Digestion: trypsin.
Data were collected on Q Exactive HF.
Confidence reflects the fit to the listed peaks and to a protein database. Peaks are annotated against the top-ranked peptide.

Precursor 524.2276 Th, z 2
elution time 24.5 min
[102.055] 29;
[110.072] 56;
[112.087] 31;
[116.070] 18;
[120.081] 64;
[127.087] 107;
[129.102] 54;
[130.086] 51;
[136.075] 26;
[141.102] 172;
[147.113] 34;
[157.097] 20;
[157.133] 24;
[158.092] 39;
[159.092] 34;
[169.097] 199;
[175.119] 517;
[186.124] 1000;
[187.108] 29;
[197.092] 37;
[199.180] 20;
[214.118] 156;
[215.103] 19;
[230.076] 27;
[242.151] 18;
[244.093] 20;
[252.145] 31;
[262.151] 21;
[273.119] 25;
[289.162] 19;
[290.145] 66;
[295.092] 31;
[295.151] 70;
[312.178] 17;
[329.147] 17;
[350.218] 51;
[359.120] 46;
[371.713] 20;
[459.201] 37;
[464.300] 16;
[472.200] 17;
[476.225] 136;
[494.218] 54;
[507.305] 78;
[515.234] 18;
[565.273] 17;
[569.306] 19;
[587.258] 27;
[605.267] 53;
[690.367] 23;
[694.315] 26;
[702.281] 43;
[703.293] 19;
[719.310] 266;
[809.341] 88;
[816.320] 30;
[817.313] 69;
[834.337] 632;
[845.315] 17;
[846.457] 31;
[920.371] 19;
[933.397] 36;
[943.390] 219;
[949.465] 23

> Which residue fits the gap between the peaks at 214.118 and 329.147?
A residue mass of 115.027, that of aspartate (D), matches the observed gap of 115.029.

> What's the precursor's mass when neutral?
Neutral mass: 1046.441 Da; formula: (m/z − 1.00728) × 2.

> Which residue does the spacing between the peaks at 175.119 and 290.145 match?
Gap: 115.026 | Match: aspartate (D) | Residue mass: 115.027

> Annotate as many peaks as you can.
E immonium 102.055, R-17 immonium 112.087, y1-17 158.092, W immonium 159.092, y1 175.119, a2 186.124, VD-28 internal 187.108, b2-17 197.092, b2 214.118, VD internal 215.103, DN internal 230.076, NE internal 244.093, y2-17 273.119, y2 290.145, b3 329.147, DNE internal 359.120, y3-17 459.201, y3 476.225, y4-18 587.258, y4 605.267, y5-17 702.281, y5 719.310, y6-18 816.320, y6-17 817.313, y6 834.337, y7 933.397

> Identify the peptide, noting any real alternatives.
1. NVDNEWDR - 0.99

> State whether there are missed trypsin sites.
No.

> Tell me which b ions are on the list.
b2 and b3.